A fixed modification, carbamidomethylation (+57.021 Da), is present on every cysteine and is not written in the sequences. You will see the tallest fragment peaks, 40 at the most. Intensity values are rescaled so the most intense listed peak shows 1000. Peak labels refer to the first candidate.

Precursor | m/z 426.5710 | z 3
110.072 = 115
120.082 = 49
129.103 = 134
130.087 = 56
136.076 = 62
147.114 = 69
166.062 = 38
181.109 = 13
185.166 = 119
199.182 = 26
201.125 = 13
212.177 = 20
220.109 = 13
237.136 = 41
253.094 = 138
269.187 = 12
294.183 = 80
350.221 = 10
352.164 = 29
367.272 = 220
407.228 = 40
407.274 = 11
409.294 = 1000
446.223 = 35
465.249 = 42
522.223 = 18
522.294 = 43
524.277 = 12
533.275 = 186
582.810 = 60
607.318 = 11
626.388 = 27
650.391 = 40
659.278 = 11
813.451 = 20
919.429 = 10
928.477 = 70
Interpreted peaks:
- 533.275: y(8) 2+
- 129.103: y(1)-H2O
- 185.166: a(2)
- 110.072: imm. H
- 294.183: y(2)
- 928.477: y(7)
- 147.114: y(1)
- 136.076: imm. Y
- 582.810: y(9) 2+
- 130.087: y(1)-NH3
- 120.082: imm. F
- 522.294: y(4)
- 465.249: b(4)
- 650.391: y(5)
- 407.228: y(6) 2+
- 352.164: int(VHD)
- 813.451: y(6)
- 522.223: int(DYKD)
- 524.277: y(8)-H2O 2+
- 350.221: b(3)
Call: IVHDYKDIFK
Assignment confidence: 99%
Modified residues: none
Chemical formula: C61H92N14O16
Theoretical neutral mass: 1276.6816 Da
Explained intensity: 43%
From protein: Histone acetyltransferase p300 (EP300, Q09472)
Protein positions: 1479-1488
Observed mass: 1276.691 Da

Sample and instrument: Sample species: Homo sapiens. The sample: extract: whole proteome; method: triplex SILAC (light/medium/heavy), basic reversed-phase fractionation, Q Exactive; silac mix: light DMSO, medium lenalidomide 1 uM, heavy lenalidomide 10 uM; fraction: 15. The protein sample was treated with trypsin for digestion. Fragmentation used: HCD.